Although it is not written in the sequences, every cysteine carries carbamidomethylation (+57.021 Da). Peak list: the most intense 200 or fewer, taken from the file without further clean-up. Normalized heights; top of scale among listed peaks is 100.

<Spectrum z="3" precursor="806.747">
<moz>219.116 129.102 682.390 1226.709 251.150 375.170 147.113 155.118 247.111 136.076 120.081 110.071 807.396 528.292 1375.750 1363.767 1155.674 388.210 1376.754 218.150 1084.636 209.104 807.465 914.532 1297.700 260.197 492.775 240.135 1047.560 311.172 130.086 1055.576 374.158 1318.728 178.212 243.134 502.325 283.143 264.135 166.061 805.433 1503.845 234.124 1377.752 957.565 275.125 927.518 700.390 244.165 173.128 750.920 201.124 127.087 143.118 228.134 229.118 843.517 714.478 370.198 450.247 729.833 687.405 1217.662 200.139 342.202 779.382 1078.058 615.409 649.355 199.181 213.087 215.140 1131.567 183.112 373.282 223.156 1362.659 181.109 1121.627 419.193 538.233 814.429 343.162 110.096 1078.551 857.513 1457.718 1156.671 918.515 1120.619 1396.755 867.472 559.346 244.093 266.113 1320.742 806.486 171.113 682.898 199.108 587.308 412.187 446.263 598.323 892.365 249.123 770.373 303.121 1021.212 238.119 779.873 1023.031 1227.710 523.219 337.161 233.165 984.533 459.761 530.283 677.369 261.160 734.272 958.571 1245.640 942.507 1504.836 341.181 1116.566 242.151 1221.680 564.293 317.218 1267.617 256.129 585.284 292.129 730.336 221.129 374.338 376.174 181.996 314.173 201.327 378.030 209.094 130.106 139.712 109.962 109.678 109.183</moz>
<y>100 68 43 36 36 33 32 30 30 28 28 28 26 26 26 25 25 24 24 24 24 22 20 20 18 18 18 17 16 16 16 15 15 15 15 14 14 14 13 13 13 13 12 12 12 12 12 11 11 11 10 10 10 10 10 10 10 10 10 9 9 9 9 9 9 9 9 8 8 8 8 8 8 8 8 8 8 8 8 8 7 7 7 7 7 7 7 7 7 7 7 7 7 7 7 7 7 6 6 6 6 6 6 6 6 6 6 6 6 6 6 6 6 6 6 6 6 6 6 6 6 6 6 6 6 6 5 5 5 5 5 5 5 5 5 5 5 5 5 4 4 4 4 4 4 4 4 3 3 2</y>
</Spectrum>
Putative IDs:
* M(+15.99)VQYFTEKGPTYNEVIEIIK, probability 99%
PTMs: oxidation on M1 | Calculated mass: 2417.2189 Da | Explained intensity: 35% | Measured neutral mass: 2417.219 Da | Order not shown by the fragments: M1-V2, T6-E7
Assigned peaks:
120.08,imm F
129.10,y1-H2O
130.09,y1-NH3
130.11,y1-H2O 13C
136.08,imm Y
147.11,y1
183.11,b2-CH4SO
219.12,a2
238.12,int(GPT-H2O)
247.11,b2
256.13,int(GPT)
260.20,y2
311.17,b3-CH4SO
342.20,int(EVI)
343.16,int(NEV)
373.28,y3
375.17,b3
376.17,b3 13C
412.19,int(YFT)
419.19,int(GPTY)
502.33,y4
538.23,b4
615.41,y5
714.48,y6
843.52,y7
867.47,y15++
957.57,y8
958.57,y8 13C
1078.06,y18-NH3++
1078.55,y18-NH3++ 13C
1120.62,y9
1121.63,y9 13C
1221.68,y10
1318.73,y11
1375.75,y12
1376.75,y12 13C
1377.75,y12 13C2
1503.85,y13
1504.84,y13 13C

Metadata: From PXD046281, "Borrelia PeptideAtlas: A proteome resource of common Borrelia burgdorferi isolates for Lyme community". The sample analysed here came from Borreliella burgdorferi. Sample conditions: run type: fraction series; strain: B31-5A4; extract: total proteome, high pH reversed-phase fractionation; fraction: fraction 5.